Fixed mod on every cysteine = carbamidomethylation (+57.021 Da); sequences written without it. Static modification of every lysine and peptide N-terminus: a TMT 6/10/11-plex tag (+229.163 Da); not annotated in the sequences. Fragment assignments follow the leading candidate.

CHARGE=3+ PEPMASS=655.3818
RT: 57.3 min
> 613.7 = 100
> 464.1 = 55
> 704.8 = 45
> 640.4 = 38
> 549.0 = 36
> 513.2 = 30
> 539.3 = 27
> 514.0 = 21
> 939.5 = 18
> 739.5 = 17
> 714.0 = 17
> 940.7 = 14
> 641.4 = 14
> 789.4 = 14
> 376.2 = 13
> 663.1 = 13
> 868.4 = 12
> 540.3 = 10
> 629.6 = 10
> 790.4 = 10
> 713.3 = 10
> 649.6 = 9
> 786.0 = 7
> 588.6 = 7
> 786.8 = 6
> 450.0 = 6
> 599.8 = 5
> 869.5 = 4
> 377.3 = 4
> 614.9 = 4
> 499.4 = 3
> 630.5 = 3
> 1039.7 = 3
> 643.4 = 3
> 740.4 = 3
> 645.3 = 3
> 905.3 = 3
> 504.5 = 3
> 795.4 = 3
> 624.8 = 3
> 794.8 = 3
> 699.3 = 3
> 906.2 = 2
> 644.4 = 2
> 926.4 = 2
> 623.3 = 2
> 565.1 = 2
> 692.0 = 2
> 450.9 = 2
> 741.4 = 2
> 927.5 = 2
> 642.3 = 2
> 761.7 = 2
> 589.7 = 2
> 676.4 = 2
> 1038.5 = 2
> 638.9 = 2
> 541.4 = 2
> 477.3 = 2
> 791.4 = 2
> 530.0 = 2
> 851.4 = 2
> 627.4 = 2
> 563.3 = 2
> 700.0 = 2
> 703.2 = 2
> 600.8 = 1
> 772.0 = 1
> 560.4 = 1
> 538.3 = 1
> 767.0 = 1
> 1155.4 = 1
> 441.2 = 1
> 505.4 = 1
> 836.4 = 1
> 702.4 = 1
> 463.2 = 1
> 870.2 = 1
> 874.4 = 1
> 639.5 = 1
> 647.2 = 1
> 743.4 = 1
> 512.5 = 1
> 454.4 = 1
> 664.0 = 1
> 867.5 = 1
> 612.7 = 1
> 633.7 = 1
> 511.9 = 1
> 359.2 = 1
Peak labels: 376.2 y1 +K, 539.3 y2 +Y, 640.4 y3 +T, 739.5 y4 +V, 868.4 y5 +E, 939.5 y6 +A, 789.4 b5, 464.1 b6^2 +H, 513.2 b7^2 +V, 549.0 b8^2 +A, 613.7 b9^2 +E, 663.1 b10^2 +V, 713.3 b11^2 +T, 649.6 prec-H2O^3, 377.3 y1+i, 540.3 y2+i, 641.4 y3+i, 740.4 y4+i, 869.5 y5+i
Likeliest peptide: ELFGIHVAEVTYK
Assignment confidence: secure
Next best: none
PTMs: only the fixed ones | Precursor error: +2.6 ppm | Bond coverage: 8 of 12 | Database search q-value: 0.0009 | Taxon: Homo sapiens | Neutral mass: 1963.124 Da

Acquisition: This one is from Homo sapiens. Experimental condition: material: cells (streptavidin-enriched proximity-labeled proteins); genotype: doxycycline-inducible AT1R-APEX overexpression; extract: biotin-streptavidin enrichment; method: TMT multiplexed labeling, Orbitrap. Proteins were proteolysed with trypsin. The method of fragmentation was CID. Fragment m/z values are accurate only to about 0.5.